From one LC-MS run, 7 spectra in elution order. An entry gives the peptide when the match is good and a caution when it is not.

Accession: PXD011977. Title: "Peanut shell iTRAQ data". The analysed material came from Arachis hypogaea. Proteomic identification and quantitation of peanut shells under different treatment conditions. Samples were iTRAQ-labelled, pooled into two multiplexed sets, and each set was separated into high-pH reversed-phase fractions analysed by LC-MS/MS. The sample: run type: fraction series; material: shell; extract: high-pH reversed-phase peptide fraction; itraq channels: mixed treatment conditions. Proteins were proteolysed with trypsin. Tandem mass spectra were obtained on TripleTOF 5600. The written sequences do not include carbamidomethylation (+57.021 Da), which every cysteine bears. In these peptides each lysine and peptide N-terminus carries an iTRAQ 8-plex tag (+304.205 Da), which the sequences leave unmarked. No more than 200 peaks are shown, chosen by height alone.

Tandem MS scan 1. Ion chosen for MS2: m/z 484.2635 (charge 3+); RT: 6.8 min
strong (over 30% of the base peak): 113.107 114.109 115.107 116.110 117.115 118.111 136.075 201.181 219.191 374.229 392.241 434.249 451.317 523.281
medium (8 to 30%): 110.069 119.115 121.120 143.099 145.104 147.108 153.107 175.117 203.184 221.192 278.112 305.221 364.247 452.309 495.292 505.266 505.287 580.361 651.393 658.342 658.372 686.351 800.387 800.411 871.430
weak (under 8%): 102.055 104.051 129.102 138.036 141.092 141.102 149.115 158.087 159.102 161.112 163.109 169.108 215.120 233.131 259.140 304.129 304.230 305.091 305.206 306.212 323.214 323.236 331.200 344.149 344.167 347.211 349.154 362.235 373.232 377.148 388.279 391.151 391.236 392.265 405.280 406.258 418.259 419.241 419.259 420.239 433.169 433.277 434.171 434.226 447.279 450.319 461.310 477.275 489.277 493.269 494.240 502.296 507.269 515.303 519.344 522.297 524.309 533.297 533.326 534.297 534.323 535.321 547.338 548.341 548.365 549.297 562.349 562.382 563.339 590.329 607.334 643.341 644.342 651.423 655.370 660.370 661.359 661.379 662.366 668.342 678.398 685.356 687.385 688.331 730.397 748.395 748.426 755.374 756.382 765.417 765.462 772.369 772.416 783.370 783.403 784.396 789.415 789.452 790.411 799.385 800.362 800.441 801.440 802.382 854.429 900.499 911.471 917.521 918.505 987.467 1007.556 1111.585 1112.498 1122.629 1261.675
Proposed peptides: {"SMYNAEK": "85%"}
Formula: C49[13C]14H103N15[15N]2O19S
Monoisotopic mass: 1449.7747 Da
Bond coverage: 6 of 6
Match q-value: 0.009
Ions assigned:
imm(E): 102.055
imm(M): 104.051
tag reporter: 113.107
tag reporter: 114.109
tag reporter: 115.107
tag reporter: 116.110
tag reporter: 117.115
tag reporter: 118.111
tag reporter: 119.115
tag reporter: 121.120
imm(Y): 136.075
internal YN: 278.112
a1: 364.247
b1: 392.241
y1: 451.317
a2: 495.292
b2-H2O: 505.266
b2: 523.281
y2-H2O: 562.349
y2-NH3: 563.339
y2: 580.361
y3: 651.393
a3: 658.342
b3-H2O: 668.342
b3: 686.351
y4-NH3: 748.426
b4-NH3: 783.370
b4: 800.387
b5: 871.430
y5-NH3: 911.471

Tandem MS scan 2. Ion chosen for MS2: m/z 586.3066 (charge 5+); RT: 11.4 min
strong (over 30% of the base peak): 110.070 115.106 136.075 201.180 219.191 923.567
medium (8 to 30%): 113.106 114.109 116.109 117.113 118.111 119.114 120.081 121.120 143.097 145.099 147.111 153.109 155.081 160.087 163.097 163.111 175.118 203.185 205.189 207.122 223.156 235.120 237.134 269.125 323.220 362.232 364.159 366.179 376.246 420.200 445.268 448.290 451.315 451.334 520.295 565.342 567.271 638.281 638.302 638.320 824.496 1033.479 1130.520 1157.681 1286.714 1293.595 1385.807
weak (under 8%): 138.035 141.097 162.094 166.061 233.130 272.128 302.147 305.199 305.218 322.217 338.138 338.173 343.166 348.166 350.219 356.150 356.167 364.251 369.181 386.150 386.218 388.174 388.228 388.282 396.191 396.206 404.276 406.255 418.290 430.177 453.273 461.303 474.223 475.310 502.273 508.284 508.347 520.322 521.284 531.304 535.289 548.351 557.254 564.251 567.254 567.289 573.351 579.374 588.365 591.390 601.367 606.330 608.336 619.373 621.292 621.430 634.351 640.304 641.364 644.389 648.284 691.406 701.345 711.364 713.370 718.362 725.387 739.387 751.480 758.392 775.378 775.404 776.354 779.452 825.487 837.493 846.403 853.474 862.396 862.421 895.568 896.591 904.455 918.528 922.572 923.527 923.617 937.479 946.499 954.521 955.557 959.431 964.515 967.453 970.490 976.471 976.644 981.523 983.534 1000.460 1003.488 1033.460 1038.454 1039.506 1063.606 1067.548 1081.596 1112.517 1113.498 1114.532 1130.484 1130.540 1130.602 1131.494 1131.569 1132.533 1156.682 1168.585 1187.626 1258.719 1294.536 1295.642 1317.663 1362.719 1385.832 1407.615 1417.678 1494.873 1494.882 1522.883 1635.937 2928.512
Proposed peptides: unidentified

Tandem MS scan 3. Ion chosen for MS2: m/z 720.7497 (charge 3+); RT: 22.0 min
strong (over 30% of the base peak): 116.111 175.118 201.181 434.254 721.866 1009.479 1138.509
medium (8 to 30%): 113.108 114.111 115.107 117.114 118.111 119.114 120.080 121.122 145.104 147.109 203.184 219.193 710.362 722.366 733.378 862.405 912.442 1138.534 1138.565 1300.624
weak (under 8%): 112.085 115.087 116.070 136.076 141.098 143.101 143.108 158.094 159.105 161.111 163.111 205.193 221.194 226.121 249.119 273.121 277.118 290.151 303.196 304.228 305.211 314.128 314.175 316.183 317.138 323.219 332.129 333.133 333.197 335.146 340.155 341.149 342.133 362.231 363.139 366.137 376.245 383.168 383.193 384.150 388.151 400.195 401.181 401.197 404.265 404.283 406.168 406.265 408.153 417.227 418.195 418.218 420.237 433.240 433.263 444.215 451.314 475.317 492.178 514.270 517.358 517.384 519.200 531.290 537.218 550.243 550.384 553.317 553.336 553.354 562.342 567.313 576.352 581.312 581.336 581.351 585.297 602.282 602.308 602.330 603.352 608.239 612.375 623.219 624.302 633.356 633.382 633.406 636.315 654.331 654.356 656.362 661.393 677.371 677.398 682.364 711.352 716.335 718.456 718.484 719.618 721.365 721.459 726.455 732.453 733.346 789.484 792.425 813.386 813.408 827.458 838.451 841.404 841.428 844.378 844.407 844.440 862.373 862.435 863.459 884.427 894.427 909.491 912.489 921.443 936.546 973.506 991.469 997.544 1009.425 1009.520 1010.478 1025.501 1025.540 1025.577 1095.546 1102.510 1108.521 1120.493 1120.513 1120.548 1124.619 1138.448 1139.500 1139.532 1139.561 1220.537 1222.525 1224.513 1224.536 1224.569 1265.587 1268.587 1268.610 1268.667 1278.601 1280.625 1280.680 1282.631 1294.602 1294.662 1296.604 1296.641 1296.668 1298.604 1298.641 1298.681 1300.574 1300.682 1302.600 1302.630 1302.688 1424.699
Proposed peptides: unassigned

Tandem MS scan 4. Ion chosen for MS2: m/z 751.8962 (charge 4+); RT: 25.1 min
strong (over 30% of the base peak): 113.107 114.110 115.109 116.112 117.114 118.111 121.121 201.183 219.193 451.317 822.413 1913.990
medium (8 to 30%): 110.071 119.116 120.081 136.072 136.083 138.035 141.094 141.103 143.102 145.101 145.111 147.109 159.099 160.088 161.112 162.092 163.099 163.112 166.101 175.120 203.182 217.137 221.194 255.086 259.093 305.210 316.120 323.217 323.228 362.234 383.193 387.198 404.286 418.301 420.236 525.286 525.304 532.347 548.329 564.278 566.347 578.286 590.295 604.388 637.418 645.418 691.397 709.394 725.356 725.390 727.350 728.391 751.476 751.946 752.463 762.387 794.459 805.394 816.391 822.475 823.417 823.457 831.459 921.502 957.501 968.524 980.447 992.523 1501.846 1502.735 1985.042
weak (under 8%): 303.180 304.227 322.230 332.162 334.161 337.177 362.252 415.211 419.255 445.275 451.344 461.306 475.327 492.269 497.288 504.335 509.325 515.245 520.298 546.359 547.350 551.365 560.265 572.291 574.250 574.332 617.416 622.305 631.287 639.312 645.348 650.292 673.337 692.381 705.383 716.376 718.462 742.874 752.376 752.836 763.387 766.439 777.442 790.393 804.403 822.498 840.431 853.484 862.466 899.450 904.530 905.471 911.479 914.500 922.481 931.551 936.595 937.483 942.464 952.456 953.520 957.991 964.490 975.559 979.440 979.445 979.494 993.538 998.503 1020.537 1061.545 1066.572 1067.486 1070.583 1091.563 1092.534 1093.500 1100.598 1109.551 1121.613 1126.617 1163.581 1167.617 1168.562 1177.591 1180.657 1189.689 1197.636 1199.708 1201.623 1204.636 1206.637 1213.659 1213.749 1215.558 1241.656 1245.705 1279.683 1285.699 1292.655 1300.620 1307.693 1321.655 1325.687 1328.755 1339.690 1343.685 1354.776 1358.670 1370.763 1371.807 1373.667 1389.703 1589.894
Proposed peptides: unidentified

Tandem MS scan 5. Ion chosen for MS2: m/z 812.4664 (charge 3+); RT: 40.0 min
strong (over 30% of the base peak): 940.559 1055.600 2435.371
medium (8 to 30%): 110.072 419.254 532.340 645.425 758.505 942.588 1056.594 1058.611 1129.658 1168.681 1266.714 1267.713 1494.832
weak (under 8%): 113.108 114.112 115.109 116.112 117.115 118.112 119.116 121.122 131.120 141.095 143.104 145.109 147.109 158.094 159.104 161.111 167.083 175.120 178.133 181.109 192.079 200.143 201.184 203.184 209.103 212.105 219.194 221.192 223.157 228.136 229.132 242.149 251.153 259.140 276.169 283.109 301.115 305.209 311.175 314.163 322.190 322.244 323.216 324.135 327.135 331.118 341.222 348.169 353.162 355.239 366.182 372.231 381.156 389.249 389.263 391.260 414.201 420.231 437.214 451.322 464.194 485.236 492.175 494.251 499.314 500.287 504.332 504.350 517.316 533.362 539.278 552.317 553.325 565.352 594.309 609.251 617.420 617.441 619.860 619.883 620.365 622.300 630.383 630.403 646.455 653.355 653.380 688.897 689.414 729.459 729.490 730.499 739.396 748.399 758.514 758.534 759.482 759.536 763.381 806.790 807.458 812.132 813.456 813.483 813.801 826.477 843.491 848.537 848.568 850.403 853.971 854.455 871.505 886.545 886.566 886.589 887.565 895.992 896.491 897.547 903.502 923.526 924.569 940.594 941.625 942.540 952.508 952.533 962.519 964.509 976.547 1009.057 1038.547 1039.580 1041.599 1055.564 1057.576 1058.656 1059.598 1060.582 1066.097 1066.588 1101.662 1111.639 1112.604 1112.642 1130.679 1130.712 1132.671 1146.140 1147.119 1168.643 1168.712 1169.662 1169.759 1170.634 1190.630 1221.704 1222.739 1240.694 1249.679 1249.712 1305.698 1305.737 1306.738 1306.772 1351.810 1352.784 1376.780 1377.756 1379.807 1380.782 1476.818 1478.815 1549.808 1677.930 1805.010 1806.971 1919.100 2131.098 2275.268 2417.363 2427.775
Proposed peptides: {"NLILQGDAHIDPNVLQLTR as its M+1 isotope": "90%"}
Formula: C100[13C]7H180N31[15N]O32
Monoisotopic mass: 2433.3647 Da
Bond coverage: 16 of 18
Ions assigned:
imm(H): 110.072
tag reporter: 113.108
tag reporter: 114.112
tag reporter: 115.109
tag reporter: 116.112
tag reporter: 117.115
tag reporter: 118.112
tag reporter: 119.116
tag reporter: 121.122
y1-NH3: 158.094
y1: 175.120
internal AH-CO: 181.109
internal AH: 209.103
internal PN: 212.105
internal HI-CO: 223.157
internal LQ: 242.149
internal HI: 251.153
y2-NH3: 259.140
y2: 276.169
internal QGD: 301.115
internal PNV: 311.175
internal AHI: 322.190
internal VLQ: 341.222
internal HID: 366.182
y3-NH3: 372.231
internal GDAH: 381.156
y3: 389.249
a1: 391.260
internal LQGD: 414.201
b1: 419.254
internal DAHI: 437.214
y4-NH3: 500.287
a2: 504.350
y4: 517.316
b2: 532.340
internal PNVLQ: 552.317
internal PNVLQ+i: 553.325
a3: 617.420
y5: 630.403
b3: 645.425
y11^2: 653.355
y12^2: 688.897
y6: 729.459
b11-NH3^2: 739.396
b4: 758.505
precursor^3: 812.132
y7-NH3: 826.477
b5: 886.566
b5+i: 887.565
y8-NH3: 923.526
y8: 940.559
y9-NH3: 1038.547
b7-NH3: 1041.599
y9: 1055.600
y9+i: 1056.594
b7: 1058.611
a8: 1101.662
b8-H2O: 1111.639
b8-NH3: 1112.642
b8: 1129.658
y10: 1168.681
b9-NH3: 1249.679
b9: 1266.714
b9+i: 1267.713
y11: 1305.737
y11+i: 1306.738
a10: 1351.810
y12: 1376.780
b10: 1379.807
b11-H2O: 1476.818
b11: 1494.832
b14: 1805.010

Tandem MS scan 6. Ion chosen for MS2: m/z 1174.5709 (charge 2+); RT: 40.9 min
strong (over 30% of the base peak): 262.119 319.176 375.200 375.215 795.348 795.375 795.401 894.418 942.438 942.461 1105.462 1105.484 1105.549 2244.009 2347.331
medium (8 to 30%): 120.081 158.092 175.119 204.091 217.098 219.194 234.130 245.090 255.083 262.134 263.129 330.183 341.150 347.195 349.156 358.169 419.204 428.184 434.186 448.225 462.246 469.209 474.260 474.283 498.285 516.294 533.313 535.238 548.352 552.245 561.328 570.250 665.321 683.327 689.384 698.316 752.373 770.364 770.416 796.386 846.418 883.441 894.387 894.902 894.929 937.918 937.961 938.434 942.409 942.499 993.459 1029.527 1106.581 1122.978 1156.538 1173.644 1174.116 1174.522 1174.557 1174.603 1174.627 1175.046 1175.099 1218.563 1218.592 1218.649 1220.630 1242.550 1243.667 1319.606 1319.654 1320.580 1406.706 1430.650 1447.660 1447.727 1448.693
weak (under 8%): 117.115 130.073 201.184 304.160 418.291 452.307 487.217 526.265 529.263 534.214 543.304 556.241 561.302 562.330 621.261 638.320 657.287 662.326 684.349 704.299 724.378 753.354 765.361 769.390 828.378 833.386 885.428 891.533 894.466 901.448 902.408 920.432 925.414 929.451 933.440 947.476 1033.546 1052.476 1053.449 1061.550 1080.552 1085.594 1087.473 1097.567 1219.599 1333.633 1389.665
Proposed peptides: no peptide assigned

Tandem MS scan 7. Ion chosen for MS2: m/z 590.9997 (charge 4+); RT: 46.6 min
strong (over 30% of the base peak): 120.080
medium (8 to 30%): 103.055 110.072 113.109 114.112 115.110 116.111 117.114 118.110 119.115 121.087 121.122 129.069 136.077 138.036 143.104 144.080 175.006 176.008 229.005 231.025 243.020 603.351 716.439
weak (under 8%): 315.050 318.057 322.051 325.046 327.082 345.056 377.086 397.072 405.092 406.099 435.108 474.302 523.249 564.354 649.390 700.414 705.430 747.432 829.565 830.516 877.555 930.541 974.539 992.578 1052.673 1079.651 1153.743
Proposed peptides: unknown